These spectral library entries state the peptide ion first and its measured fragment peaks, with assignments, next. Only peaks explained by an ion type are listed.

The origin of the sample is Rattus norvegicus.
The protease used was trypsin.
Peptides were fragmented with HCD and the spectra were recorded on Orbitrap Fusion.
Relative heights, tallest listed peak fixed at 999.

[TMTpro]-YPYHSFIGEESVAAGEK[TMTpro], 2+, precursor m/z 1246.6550
305.214 274 cleaved tag
398.181 77 internal PYH
440.283 434 a1
451.319 323 y1
468.277 999 b1
580.362 94 y2
632.281 62 internal PYHSF
637.383 283 y3
700.398 89 a3
708.420 239 y4
728.394 151 b3
779.457 188 y5
837.454 123 a4
865.451 152 b4
878.525 67 y6
952.481 84 b5
965.559 53 y7
1004.511 44 y16-NH3(2+)
1094.595 61 y8
1212.636 48 b7
1213.639 52 b7 iso1
1280.665 69 y10
Estimated probability: 99%

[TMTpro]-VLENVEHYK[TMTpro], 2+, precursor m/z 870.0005
301.130 74 internal HY
305.214 504 cleaved tag
376.288 410 a1
404.283 999 b1
451.320 755 y1
489.372 47 a2
517.367 363 b2
614.383 732 y2
618.415 45 a3
646.409 277 b3
751.442 687 y3
760.452 487 b4
831.526 118 a5
859.520 383 b5
860.997 65 precursor-H2O(2+)
861.490 126 precursor-NH3(2+)
862.473 81 y4-H2O
880.483 319 y4
979.552 72 y5
988.563 644 b6
1093.594 167 y6
1097.625 143 a7
1125.621 303 b7
1222.639 104 y7
1260.685 108 a8
1288.684 129 b8
1335.726 192 y8
Estimated probability: 99%

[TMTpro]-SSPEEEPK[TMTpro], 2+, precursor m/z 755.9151
305.214 310 cleaved tag
392.246 473 b1
451.320 201 y1
479.278 258 b2
548.373 999 y2
660.383 112 y3-NH3
677.381 75 a4
677.414 161 y3
705.374 146 b4
806.421 93 a5
806.459 168 y4
834.416 242 b5
935.462 88 a6
963.459 420 b6
1032.553 182 y6
Estimated probability: 99%

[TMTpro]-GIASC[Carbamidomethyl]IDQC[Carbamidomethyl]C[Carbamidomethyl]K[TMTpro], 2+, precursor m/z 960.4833
305.215 932 cleaved tag
362.236 958 b1
447.325 568 a2
451.320 884 y1
475.320 999 b2
518.361 147 a3
546.357 759 b3
611.350 514 y2
633.390 486 b4
765.424 248 a5
771.381 432 y3
793.419 486 b5
878.513 156 a6
882.414 374 y4-NH3
899.440 734 y4
906.505 269 b6
1014.466 617 y5
1021.530 962 b7
1149.589 403 b8
1287.576 139 y7
1374.616 249 y8
1445.648 353 y9
Estimated probability: 99%

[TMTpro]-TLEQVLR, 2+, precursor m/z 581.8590
158.092 146 y1-NH3
175.119 999 y1
271.176 254 y2-NH3
288.203 171 y2
305.214 310 cleaved tag
371.192 112 internal LEQ
387.271 97 y3
406.262 220 b1
498.302 66 y4-NH3
515.329 441 y4
519.346 288 b2
644.372 75 y5
648.388 414 b3
748.452 64 a4
757.455 97 y6
776.446 580 b4
847.520 54 a5
875.516 224 b5
Estimated probability: 99%